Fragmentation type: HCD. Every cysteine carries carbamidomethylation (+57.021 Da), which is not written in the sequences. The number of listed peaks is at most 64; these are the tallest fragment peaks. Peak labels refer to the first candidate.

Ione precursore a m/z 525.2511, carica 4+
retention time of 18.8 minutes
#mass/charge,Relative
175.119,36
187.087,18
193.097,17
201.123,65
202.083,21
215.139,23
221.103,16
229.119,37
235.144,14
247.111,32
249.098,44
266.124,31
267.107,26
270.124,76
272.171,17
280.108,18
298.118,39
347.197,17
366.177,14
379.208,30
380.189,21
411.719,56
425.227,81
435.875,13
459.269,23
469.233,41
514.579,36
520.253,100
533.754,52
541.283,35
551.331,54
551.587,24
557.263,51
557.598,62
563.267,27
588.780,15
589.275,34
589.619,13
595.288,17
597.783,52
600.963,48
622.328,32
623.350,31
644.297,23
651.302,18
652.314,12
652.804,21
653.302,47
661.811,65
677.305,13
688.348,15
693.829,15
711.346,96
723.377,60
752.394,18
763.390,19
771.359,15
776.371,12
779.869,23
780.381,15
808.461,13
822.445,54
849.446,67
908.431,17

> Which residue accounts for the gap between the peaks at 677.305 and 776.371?
With a residue mass of 99.068, valine (V) matches the gap of 99.066.

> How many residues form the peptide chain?
Residues: 16.

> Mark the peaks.
175.12 [y1], 272.17 [y2], 347.20 [y5++], 411.72 [y6++], 469.23 [y7++], 533.75 [y8++], 597.78 [y9++], 661.81 [y10++], 711.35 [y11++], 779.87 [y12++], 520.25 [y12+++], 563.27 [y13+++], 600.96 [y14+++], 298.12 [b2], 677.31 [b5], 776.37 [b6], 588.78 [y9-H2O++], 589.28 [y9-NH3++], 652.80 [y10-H2O++], 653.30 [y10-NH3++], 771.36 [y12-NH3++], 280.11 [b2-H2O], 270.12 [a2], 249.10 [internal EH-H2O], 266.12 [internal HQ], 267.11 [internal EH], 366.18 [internal EHV]

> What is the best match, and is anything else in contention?
1. [Gln->pyro-Glu]-QWLEHVQQEDEHQRPR	firm

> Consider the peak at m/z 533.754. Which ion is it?
Assignment for m/z 533.754: y8++, i.e. the last 8 residues (EDEHQRPR), charge 2+.